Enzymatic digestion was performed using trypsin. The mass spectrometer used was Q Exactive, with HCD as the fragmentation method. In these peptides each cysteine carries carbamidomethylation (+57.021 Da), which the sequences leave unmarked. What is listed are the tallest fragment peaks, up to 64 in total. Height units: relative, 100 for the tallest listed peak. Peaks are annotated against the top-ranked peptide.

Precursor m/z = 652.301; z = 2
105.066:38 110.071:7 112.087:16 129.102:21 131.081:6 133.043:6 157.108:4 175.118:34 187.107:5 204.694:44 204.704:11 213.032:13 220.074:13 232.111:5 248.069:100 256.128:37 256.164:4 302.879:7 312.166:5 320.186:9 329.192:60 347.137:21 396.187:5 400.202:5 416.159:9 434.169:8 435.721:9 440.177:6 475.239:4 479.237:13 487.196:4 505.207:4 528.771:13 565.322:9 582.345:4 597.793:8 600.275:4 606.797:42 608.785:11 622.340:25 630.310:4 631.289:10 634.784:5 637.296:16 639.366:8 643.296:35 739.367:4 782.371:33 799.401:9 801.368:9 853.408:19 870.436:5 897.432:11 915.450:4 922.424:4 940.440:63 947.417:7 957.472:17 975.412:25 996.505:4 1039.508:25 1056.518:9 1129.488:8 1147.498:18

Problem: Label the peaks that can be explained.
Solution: imm(R-NH3) at 112.09, imm(C(cam)) at 133.04, y1-H2O at 157.11, y1 at 175.12, internal-VS at 187.11, a2 at 220.07, b2 at 248.07, y3-NH3 at 312.17, y6(2+) at 320.19, y3 at 329.19, b3 at 347.14, y7(2+) at 400.20, b4-H2O at 416.16, b4 at 434.17, y8(2+) at 435.72, y9(2+) at 479.24, b5-H2O at 487.20, b5 at 505.21, y10(2+) at 528.77, y5-NH3 at 565.32, y5 at 582.35, y11-NH3(2+) at 600.28, y11(2+) at 608.79, y6-NH3 at 622.34, y6 at 639.37, precursor-H2O(2+) at 643.30, y7-NH3 at 782.37, y7 at 799.40, y8-NH3 at 853.41, y8 at 870.44, y9-NH3 at 940.44, a9 at 947.42, y9 at 957.47, b9 at 975.41, y10-NH3 at 1039.51, b11 at 1129.49

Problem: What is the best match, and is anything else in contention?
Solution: SCVSACGPRPGR (0.99)

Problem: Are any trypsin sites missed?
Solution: Count: 0.